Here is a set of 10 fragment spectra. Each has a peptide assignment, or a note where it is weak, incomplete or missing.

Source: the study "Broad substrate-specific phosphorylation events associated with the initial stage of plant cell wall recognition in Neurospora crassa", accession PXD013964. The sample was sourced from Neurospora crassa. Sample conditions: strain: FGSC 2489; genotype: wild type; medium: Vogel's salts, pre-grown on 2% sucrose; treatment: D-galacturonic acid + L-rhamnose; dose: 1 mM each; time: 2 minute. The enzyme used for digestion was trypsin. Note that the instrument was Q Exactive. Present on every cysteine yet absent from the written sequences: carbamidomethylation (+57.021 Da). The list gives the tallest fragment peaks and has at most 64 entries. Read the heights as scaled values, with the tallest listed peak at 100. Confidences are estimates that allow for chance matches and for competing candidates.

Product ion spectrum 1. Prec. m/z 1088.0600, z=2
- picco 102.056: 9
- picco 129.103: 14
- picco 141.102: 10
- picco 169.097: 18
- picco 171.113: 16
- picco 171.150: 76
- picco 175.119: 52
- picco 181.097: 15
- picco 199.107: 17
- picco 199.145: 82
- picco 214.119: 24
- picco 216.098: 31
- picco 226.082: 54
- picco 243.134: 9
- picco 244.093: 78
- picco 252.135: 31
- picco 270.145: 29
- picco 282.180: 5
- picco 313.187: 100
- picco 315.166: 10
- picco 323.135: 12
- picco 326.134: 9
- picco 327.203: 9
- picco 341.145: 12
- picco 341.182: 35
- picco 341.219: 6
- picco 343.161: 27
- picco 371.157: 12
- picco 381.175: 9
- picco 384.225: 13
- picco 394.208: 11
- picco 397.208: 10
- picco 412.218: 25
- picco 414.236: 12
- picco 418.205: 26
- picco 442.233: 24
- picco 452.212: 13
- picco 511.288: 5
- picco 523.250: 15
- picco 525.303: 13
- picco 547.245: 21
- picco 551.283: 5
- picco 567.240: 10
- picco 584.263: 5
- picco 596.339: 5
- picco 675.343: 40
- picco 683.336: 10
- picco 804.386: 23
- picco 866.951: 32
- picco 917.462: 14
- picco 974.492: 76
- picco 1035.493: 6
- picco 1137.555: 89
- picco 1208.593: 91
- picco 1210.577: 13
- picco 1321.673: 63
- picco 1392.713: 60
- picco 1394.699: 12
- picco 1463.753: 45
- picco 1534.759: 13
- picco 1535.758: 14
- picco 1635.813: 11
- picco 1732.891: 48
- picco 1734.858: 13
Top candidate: VVNEPTAAALAYGLEKEQDR with an M+1 precursor - 0.99
Modified residues: none | Formula: C94H152N26O33 | From protein: Iron-sulfur cluster biogenesis chaperone, mitochondrial (hsp70-5, Q7RVX2)
What each peak is: {"102.06": "immonium E", "171.11": "internal GL", "171.15": "a2", "175.12": "y1", "181.10": "internal PT-H2O", "199.11": "internal PT", "199.15": "b2", "214.12": "internal VN", "216.10": "internal NE-CO", "226.08": "internal NE-H2O", "243.13": "internal LE", "244.09": "internal NE", "252.14": "internal PTA-H2O", "270.15": "internal PTA", "313.19": "b3", "315.17": "internal TAAA", "323.14": "internal NEP-H2O", "327.20": "internal AAAL", "341.15": "internal NEP", "341.18": "internal PTAA", "343.16": "internal VNE", "412.22": "internal PTAAA", "414.24": "a4", "418.21": "y3", "442.23": "b4", "525.30": "internal PTAAAL", "547.25": "y4", "675.34": "y5", "804.39": "y6", "866.95": "y16++", "917.46": "y7", "974.49": "y8", "1137.56": "y9", "1208.59": "y10", "1321.67": "y11", "1392.71": "y12", "1463.75": "y13", "1732.89": "y16"}

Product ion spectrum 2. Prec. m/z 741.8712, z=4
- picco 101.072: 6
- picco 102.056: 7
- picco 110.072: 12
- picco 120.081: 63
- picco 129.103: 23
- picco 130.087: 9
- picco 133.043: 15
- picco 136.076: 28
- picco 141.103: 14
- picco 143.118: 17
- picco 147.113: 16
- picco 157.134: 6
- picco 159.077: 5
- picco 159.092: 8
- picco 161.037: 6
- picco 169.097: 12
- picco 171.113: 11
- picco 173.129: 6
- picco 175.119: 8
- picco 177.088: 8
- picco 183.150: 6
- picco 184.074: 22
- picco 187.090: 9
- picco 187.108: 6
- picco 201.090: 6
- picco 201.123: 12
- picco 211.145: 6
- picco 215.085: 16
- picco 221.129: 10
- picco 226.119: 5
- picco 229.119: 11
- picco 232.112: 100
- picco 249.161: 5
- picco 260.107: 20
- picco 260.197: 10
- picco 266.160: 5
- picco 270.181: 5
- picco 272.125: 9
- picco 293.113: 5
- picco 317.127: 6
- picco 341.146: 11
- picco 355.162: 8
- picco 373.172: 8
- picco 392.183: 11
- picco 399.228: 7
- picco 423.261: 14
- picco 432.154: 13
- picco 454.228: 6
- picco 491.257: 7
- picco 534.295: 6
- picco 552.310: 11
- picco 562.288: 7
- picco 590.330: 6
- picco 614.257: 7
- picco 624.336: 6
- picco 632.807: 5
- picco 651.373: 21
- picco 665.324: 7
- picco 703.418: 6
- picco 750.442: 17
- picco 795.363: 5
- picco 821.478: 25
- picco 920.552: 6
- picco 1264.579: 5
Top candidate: CVGDVTFGPMLAHKAEEEAVAVVEYIK with an M+2 precursor - 0.90
Modified residues: only the fixed ones | Formula: C132H208N32O41S2 | From protein: Dihydrolipoyl dehydrogenase (NCU02407, Q7S477)
What each peak is: {"102.06": "immonium E", "110.07": "immonium H", "120.08": "immonium F", "129.10": "y1-H2O", "130.09": "y1-NH3", "133.04": "a1", "136.08": "immonium Y", "143.12": "internal AV-CO", "147.11": "y1", "171.11": "internal AV", "173.13": "internal VT-CO", "201.12": "internal VT", "229.12": "internal VE", "232.11": "a2", "260.11": "b2", "260.20": "y2", "266.16": "internal HK", "270.18": "internal VAV", "272.13": "internal VGD", "293.11": "internal EY", "317.13": "b3", "373.17": "internal GDVT", "392.18": "internal VEY", "423.26": "y3", "432.15": "b4", "534.30": "y4-H2O", "614.26": "b6-H2O", "651.37": "y5", "750.44": "y6", "821.48": "y7", "920.55": "y8"}

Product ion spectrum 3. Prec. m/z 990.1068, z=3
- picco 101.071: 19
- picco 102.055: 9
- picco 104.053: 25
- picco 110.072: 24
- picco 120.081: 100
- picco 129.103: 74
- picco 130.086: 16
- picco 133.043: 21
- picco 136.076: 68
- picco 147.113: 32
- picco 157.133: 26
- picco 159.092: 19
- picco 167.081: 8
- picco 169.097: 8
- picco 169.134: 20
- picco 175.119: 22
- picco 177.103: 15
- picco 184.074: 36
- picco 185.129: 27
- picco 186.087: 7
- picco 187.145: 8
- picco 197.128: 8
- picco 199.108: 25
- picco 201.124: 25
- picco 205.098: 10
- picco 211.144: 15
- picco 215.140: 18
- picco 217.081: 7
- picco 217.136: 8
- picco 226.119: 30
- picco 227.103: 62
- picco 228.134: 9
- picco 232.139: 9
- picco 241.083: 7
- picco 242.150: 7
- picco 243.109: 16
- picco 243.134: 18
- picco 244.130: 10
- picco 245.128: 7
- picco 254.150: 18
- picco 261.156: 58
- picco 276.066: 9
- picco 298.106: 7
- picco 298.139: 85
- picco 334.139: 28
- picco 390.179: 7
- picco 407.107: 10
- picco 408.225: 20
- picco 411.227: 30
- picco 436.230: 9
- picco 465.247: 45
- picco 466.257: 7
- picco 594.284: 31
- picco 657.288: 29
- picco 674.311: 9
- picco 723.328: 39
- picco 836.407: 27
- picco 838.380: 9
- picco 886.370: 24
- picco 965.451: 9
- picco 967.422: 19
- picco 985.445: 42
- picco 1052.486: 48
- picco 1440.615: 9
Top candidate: FGEFGGQYVPEALMDCLSELEEGFNK with an M+2 precursor - 0.99
Modified residues: only the fixed ones | Formula: C132H192N30O44S2 | From protein: Tryptophan synthase (trp-3, P13228)
What each peak is: {"101.07": "immonium Q", "102.06": "immonium E", "104.05": "immonium M", "120.08": "immonium F", "129.10": "y1-H2O", "130.09": "y1-NH3", "133.04": "immonium C(cam)", "136.08": "immonium Y", "147.11": "y1", "157.13": "internal AL-CO", "169.13": "internal VP-CO", "177.10": "a2", "185.13": "internal AL", "186.09": "internal GQ", "197.13": "internal VP", "199.11": "internal PE-CO", "201.12": "internal LS", "205.10": "b2", "215.14": "internal EL-CO", "217.08": "internal SE", "227.10": "internal PE", "243.11": "internal GGQ", "243.13": "internal EL", "244.13": "y2-NH3", "261.16": "y2", "276.07": "internal DC", "298.14": "internal PEA", "334.14": "b3", "390.18": "internal FGGQ", "407.11": "internal MDC", "408.23": "y3", "465.25": "y4", "594.28": "y5", "657.29": "internal PEALMD", "723.33": "y6", "836.41": "y7", "886.37": "b8", "965.45": "y8", "967.42": "b9-H2O", "985.45": "b9", "1052.49": "y9", "1440.62": "y12"}

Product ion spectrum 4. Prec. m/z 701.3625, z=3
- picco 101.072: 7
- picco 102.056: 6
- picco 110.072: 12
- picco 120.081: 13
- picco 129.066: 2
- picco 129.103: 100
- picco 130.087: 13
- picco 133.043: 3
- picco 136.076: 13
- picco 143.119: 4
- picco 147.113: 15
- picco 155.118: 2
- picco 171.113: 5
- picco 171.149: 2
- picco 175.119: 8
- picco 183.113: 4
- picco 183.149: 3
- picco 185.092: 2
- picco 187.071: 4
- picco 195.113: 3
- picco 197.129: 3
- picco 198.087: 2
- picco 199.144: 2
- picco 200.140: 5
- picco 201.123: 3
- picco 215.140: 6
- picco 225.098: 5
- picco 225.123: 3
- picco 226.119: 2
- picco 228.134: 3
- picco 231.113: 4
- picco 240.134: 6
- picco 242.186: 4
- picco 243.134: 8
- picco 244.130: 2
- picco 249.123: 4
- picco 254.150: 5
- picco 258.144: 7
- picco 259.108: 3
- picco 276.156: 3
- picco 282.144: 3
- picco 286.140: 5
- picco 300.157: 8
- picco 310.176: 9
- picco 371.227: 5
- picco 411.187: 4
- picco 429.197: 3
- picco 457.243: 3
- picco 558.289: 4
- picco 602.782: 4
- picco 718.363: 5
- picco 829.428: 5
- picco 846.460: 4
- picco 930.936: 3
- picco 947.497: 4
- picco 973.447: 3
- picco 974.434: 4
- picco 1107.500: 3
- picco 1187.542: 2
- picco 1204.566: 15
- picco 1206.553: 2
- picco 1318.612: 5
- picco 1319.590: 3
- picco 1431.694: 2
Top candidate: IKEGIELNPYDRDTFYK with an M+1 precursor - 0.95
Modified residues: none | Formula: C96H145N23O30 | From protein: 12-oxophytodienoate reductase 1 (mig-3, Q7RWB4)
What each peak is: {"102.06": "immonium E", "120.08": "immonium F", "129.10": "y1-H2O", "130.09": "y1-NH3", "136.08": "immonium Y", "147.11": "y1", "242.19": "b2", "282.14": "internal EGI-H2O", "300.16": "internal EGI", "310.18": "y2", "371.23": "b3", "429.20": "internal EGIE", "457.24": "y3", "558.29": "y4", "602.78": "y9++", "829.43": "y6", "1107.50": "y8", "1187.54": "y9-NH3", "1204.57": "y9", "1318.61": "y10", "1431.69": "y11"}

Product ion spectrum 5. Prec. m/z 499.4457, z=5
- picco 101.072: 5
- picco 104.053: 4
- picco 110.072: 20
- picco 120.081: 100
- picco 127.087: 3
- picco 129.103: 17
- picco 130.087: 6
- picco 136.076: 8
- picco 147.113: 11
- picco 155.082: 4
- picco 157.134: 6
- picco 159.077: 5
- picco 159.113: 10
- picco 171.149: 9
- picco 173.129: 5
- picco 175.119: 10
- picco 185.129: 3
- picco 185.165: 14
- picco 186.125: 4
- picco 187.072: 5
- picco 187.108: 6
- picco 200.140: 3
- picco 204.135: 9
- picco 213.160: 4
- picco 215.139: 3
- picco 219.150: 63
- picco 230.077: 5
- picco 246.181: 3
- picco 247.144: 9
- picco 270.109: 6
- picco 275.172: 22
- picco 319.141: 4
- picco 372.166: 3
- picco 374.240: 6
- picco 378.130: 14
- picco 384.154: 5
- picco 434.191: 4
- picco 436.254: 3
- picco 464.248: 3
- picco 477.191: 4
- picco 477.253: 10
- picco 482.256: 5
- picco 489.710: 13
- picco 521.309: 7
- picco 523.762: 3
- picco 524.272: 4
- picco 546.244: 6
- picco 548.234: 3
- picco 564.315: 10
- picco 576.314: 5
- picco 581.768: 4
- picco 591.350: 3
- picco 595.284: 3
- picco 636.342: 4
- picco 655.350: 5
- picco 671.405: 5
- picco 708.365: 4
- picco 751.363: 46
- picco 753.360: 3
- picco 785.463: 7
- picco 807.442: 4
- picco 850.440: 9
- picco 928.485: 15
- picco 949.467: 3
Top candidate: SVEMHHEQLAQGVPGDNVGFNVK with an M+1 precursor - 0.85
Modified residues: none | Formula: C107H166N32O35S | From protein: Elongation factor 1-alpha (tef-1, Q01372)
What each peak is: {"101.07": "immonium Q", "104.05": "immonium M", "110.07": "immonium H", "120.08": "immonium F", "129.10": "y1-H2O", "130.09": "y1-NH3", "147.11": "y1", "159.11": "a2", "187.11": "b2", "246.18": "y2", "270.11": "internal PGD", "319.14": "internal GFN", "384.15": "internal PGDN", "489.71": "b8++", "523.76": "y10++", "546.24": "b9++", "564.32": "y5", "581.77": "b10++", "949.47": "y9"}

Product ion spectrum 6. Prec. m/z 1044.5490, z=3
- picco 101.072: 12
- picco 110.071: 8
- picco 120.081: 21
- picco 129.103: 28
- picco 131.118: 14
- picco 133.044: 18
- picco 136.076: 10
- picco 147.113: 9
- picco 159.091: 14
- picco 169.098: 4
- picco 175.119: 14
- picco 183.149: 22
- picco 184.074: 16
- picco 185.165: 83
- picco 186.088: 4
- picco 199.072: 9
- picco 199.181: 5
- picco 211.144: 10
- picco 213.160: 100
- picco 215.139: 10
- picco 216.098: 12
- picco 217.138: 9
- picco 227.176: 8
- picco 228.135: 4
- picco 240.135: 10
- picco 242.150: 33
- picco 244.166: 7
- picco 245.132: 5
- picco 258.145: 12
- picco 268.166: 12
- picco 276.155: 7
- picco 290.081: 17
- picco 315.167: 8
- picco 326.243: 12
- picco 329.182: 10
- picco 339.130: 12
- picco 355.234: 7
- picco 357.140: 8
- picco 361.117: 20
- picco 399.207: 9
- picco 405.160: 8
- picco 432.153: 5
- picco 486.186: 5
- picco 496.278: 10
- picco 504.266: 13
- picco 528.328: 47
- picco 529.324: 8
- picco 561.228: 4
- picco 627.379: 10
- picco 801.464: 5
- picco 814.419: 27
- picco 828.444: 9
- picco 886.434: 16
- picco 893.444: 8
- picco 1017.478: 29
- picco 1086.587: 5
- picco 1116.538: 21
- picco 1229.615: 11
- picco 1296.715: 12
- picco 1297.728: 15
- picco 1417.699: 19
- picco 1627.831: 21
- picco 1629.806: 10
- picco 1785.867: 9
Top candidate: VIIQSGTEFGVTLGTPIGMLVMNEDQRPK with an M+1 precursor - 0.90
Modified residues: none | Formula: C137H228N36O43S2 | From protein: Chorismate synthase aro-2 (aro-2, Q12640)
What each peak is: {"101.07": "immonium Q", "120.08": "immonium F", "129.10": "y1-H2O", "147.11": "y1", "183.15": "internal PI-CO", "185.17": "a2", "199.18": "internal II-CO", "211.14": "internal PI", "213.16": "b2", "215.14": "internal TL", "216.10": "internal QS", "217.14": "internal ML-CO", "227.18": "internal II", "240.14": "internal GVT-H2O", "242.15": "internal IQ", "244.17": "y2", "245.13": "internal ML", "258.15": "internal GVT", "268.17": "internal PIG", "326.24": "b3", "329.18": "internal IQS", "355.23": "internal IIQ", "399.21": "internal PIGM", "528.33": "y4", "814.42": "y14++", "828.44": "b8", "886.43": "y7", "893.44": "y16++", "1017.48": "y8", "1116.54": "y9", "1229.62": "y10", "1417.70": "y12", "1627.83": "y14"}

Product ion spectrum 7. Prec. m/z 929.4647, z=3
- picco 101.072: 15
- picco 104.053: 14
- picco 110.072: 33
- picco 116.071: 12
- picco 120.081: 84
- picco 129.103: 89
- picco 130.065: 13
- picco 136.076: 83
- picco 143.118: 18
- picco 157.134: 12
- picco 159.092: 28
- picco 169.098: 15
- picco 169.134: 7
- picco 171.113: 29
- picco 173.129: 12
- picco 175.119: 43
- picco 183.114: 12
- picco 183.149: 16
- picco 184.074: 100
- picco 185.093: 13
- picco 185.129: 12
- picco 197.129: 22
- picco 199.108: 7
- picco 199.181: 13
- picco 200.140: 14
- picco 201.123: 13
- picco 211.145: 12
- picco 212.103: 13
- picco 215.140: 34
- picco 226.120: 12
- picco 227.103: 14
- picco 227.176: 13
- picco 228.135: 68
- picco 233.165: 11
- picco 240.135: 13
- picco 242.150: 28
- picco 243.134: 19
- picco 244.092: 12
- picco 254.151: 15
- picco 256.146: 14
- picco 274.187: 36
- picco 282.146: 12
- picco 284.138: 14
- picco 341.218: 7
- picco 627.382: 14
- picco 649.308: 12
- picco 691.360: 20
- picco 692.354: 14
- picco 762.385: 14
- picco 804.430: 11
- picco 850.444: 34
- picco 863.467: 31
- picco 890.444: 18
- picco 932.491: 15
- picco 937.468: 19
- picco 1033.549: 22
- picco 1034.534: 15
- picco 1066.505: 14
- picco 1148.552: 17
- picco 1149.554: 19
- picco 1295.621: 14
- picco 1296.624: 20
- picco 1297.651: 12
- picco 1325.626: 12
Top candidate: GLALGASTVM[Oxidation]MGGLLAGTTESPGTSFVSR with an M+2 precursor - 0.40; or GLALGASTVMM[Oxidation]GGLLAGTTESPGTSFVSR with an M+2 precursor - 0.25
These differ only in where the modification sits.
What each peak is (best match): {"104.05": "immonium M", "120.08": "immonium F", "143.12": "a2", "171.11": "b2", "175.12": "y1", "228.14": "internal GGL", "242.15": "b3", "341.22": "internal GGLL", "850.44": "y8", "937.47": "y9", "1066.51": "y10", "1149.55": "y11-H2O", "1325.63": "y13"}

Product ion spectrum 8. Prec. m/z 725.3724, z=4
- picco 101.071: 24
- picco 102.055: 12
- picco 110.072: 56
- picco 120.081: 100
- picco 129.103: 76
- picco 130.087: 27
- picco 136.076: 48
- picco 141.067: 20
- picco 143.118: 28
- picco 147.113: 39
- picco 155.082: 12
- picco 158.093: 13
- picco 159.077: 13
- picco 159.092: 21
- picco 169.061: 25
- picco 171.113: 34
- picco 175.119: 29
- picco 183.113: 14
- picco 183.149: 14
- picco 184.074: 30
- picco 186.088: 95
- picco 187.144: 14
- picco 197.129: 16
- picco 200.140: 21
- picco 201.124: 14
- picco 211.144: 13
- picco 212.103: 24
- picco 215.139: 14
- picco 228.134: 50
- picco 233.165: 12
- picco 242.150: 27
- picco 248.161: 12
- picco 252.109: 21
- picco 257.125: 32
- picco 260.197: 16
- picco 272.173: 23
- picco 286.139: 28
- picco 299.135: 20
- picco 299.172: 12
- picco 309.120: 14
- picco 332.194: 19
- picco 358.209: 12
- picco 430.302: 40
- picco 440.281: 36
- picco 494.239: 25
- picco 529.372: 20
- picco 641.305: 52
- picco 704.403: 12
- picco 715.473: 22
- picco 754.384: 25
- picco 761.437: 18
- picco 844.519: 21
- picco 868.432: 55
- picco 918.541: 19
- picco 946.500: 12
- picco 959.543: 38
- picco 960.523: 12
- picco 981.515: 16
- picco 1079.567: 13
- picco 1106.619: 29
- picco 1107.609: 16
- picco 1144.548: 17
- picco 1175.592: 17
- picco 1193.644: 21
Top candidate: HNLEFINILNENGTLNDNAGPFKGQK with an M+1 precursor - 0.70; or HNLEFINILNEN[Deamidated]GTLNDNAGPFKGQK - 0.15
A deamidated peptide is hard to tell from a heavier isotope of the unmodified one.
From protein: Valine--tRNA ligase, mitochondrial (cyt-20, P28350)
What each peak is (best match): {"101.07": "immonium Q", "102.06": "immonium E", "110.07": "immonium H", "120.08": "immonium F", "129.10": "y1-H2O", "130.09": "y1-NH3", "147.11": "y1", "252.11": "b2", "332.19": "y3", "494.24": "b4", "641.31": "b5", "704.40": "y6", "754.38": "b6", "761.44": "y7", "868.43": "b7", "946.50": "y9", "981.52": "b8", "1175.59": "y11"}

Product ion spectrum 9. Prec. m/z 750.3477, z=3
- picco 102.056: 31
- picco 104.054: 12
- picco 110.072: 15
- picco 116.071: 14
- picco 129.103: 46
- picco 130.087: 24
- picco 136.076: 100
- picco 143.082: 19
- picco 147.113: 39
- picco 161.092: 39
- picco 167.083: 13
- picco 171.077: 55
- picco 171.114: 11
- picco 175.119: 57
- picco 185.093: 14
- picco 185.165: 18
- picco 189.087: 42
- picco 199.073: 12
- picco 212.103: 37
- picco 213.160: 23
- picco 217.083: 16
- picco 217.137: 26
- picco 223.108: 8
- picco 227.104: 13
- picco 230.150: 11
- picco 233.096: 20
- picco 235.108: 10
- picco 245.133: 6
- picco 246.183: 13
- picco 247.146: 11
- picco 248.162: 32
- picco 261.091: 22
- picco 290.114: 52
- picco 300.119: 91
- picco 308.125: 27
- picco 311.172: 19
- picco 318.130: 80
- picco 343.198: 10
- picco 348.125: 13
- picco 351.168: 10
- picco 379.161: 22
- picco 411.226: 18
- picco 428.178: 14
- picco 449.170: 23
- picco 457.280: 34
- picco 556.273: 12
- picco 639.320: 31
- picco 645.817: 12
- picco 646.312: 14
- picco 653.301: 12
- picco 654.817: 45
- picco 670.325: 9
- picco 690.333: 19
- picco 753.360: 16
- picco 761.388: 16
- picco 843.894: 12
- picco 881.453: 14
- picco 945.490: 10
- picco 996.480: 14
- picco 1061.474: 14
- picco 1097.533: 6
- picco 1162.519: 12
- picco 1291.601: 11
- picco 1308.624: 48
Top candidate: TSEMIGSYAPNTDKNPMYTK with an M+1 precursor - 0.99
Modified residues: none | Formula: C96H150N24O34S2 | From protein: Rho GDP-dissociation inhibitor (rdi-1, Q7RVX7)
What each peak is: {"102.06": "immonium E", "104.05": "immonium M", "116.07": "y2-NH3++", "129.10": "y1-H2O", "130.09": "y1-NH3", "136.08": "immonium Y", "147.11": "y1", "161.09": "a2", "171.08": "b2-H2O", "171.11": "internal IG", "189.09": "b2", "199.07": "internal SE-H2O", "212.10": "internal PN", "217.08": "internal SE", "217.14": "internal MI-CO", "230.15": "y2-H2O", "233.10": "internal EM-CO", "235.11": "internal YA", "245.13": "internal MI", "248.16": "y2", "261.09": "internal EM", "290.11": "internal GSY-H2O", "300.12": "b3-H2O", "308.13": "internal GSY", "318.13": "b3", "348.13": "internal SEM", "379.16": "internal GSYA", "411.23": "y3", "428.18": "internal PNTD", "449.17": "b4", "556.27": "internal PNTDK", "639.32": "y5", "645.82": "y11-H2O++", "646.31": "y11-NH3++", "654.82": "y11++", "690.33": "y12++", "753.36": "y6", "843.89": "y15++", "881.45": "y7", "996.48": "y8", "1097.53": "y9", "1291.60": "y11-NH3", "1308.62": "y11"}

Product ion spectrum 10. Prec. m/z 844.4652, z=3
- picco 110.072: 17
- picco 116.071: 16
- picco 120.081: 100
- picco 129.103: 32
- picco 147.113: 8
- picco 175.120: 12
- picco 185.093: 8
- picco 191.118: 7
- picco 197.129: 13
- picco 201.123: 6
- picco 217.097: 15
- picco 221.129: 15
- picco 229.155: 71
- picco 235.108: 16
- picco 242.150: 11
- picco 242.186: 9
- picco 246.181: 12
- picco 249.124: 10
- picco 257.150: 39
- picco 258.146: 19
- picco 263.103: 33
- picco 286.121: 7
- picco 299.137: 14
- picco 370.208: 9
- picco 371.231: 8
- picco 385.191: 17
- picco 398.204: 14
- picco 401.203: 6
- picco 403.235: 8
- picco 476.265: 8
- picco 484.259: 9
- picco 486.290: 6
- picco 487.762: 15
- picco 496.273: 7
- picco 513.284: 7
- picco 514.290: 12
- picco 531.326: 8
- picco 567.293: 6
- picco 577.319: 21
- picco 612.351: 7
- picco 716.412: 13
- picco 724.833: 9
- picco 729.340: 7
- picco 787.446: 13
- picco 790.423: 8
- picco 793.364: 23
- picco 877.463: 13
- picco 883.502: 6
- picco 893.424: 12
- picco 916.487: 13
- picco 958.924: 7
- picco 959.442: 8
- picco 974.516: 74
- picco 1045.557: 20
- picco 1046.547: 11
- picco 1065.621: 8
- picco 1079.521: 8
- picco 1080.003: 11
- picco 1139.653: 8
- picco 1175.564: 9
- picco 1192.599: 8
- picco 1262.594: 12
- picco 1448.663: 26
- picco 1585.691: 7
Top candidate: IE[Methyl]TGVLKPGMVVTFAPSNVTTEVK - 0.85
Modified residues: methylation on E2 | Formula: C114H191N27O35S | From protein: Elongation factor 1-alpha (tef-1, Q01372)
What each peak is: {"120.08": "immonium F", "129.10": "y1-H2O", "147.11": "y1", "185.09": "internal PS", "201.12": "internal VT", "221.13": "internal TF-CO", "229.16": "a2", "242.19": "internal LK", "246.18": "y2", "249.12": "internal TF", "257.15": "b2", "258.15": "internal TGV", "286.12": "internal PGM", "299.14": "internal PSN", "371.23": "internal TGVL", "385.19": "internal PGMV", "398.20": "internal PSNV", "401.20": "internal E[Methyl]TGV", "484.26": "internal PGMVV", "486.29": "a5", "487.76": "y9++", "496.27": "b5-H2O", "514.29": "b5", "577.32": "y5", "790.42": "y7", "877.46": "y8", "974.52": "y9", "1045.56": "y10", "1139.65": "b11"}